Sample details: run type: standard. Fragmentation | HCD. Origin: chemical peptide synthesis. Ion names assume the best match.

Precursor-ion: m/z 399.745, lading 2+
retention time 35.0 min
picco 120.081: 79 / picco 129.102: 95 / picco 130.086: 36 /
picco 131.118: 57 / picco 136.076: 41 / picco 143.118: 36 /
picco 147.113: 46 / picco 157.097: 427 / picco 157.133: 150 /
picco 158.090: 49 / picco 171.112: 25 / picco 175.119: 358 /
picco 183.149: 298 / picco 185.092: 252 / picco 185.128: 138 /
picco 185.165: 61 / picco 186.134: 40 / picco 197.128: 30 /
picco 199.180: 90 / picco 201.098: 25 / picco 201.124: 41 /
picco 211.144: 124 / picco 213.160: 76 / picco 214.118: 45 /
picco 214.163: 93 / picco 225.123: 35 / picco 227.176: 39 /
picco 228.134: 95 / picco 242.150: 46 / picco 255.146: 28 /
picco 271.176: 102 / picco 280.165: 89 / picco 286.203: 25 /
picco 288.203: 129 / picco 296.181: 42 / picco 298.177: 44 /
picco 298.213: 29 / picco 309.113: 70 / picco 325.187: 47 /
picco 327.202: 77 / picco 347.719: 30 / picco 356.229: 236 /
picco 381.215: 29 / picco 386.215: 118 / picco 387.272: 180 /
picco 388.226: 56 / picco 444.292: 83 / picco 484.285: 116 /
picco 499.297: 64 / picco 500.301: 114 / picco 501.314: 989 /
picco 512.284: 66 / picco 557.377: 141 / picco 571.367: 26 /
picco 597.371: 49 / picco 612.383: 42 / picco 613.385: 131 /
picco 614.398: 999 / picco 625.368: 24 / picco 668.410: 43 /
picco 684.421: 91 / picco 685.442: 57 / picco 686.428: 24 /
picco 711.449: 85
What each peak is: 614.398 y5; 501.314 y4; 157.097 a2; 175.119 y1; 183.149 internal PL-CO; 185.092 b2; 356.229 y6++; 387.272 y3; 288.203 y2; 211.144 internal PL; 484.285 y4-NH3; 271.176 y2-NH3; 228.134 internal LN; 280.165 b3-H2O; 711.449 y6; 327.202 internal LNV; 213.160 internal VL; 185.165 internal VL-CO; 158.090 y1-NH3; 597.371 y5-NH3; 325.187 internal PLN; 214.118 internal NV; 298.177 b3; 347.719 y6-NH3++
Putative peptide: SPLNVLR
Confidence: very strong, 99%
Elemental formula: C35H63N11O10
Bonds covered: 6 of 6